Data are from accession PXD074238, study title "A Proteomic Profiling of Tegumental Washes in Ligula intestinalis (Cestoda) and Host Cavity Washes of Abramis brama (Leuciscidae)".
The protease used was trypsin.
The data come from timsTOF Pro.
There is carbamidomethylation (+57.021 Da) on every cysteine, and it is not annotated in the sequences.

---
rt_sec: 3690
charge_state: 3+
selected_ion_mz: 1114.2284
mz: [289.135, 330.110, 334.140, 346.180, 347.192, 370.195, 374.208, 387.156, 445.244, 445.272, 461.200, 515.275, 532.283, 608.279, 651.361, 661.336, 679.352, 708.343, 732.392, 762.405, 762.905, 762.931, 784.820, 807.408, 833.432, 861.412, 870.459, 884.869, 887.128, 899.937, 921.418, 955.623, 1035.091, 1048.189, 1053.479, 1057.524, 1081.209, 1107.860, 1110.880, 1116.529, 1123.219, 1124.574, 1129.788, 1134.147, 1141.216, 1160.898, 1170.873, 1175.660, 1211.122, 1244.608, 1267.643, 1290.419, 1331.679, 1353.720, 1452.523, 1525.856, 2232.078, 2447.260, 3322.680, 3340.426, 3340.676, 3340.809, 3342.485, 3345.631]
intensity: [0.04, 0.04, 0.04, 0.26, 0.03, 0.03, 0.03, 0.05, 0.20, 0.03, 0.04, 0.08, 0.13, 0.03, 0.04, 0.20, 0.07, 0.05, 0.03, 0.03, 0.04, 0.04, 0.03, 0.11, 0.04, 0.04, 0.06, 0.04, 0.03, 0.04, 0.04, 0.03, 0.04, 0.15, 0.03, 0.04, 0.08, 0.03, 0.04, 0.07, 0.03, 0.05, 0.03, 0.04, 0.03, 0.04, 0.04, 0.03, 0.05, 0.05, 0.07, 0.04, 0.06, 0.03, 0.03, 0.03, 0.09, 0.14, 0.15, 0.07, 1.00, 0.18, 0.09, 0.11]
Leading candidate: VVM(+15.99)VSFQSGYLFVQTDKPIYTPGSN(+0.98)VQYR (tentative); VVM(+15.99)VSFQSGYLFVQTDKPIYTPGSNVQ(+0.98)YR (speculative)
Peak labels for the first candidate: 346.180 -> b3 | 374.208 -> PIY internal | 445.244 -> b4 | 532.283 -> b5 | 651.361 -> a6 | 661.336 -> b6-H2O | 679.352 -> b6 | 762.405 -> y13++ | 762.905 -> y13++ isotope | 807.408 -> b7 | 861.412 -> y15-H2O++ | 1048.189 -> y27+++ | 1057.524 -> y18++ | 1081.209 -> y28+++ | 1267.643 -> y22++ | 1331.679 -> y23++ | 2447.260 -> y21 | 3340.676 -> precursor